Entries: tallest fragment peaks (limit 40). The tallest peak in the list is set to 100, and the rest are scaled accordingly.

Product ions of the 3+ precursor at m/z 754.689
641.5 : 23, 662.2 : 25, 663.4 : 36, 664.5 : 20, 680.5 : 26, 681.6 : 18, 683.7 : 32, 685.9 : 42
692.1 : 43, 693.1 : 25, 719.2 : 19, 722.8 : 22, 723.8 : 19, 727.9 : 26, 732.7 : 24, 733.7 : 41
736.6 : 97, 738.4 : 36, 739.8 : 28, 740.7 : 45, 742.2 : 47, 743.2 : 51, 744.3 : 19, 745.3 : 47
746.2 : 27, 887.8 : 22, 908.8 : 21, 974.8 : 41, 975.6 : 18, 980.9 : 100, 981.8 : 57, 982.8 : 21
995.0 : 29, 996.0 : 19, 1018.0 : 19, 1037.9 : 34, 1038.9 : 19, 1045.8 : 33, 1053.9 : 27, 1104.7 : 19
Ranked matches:
#1 SGYDHSYFFIASFVEDHIK, 90%
Mods: none; Molecular formula: C107H144N24O31; Bond coverage: 6 of 18; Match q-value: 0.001; Measured neutral mass: 2261.045 Da; Order not shown by the fragments: S1-F9, E15-K19
Assigned peaks: 641.5: y5 | 740.7: y6 | 887.8: y7 | 974.8: y8 | 975.6: y8 13C | 1045.8: y9 | 1104.7: b9

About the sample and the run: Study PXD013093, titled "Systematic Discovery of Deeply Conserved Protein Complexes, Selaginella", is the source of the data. The sample was obtained from Selaginella moellendorffii. Native extract in Tris/NaCl/NP40 buffer; SEC or triple-column ion exchange (PolyWax, PolyWax, PolyCAT) HPLC fractionation; SP3 or ultrafiltration buffer exchange, reduction/alkylation, trypsin digest, C18 desalting; 75 min data-dependent LC-MS/MS on Orbitrap Fusion/Lumos. Sample conditions: run type: fraction series; material: green tissue; extract: native protein extract, size exclusion chromatography; fraction: SEC fraction 05. The sample was digested using trypsin. Which instrument? Orbitrap Fusion Lumos. Fragment m/z values are accurate only to about 0.5.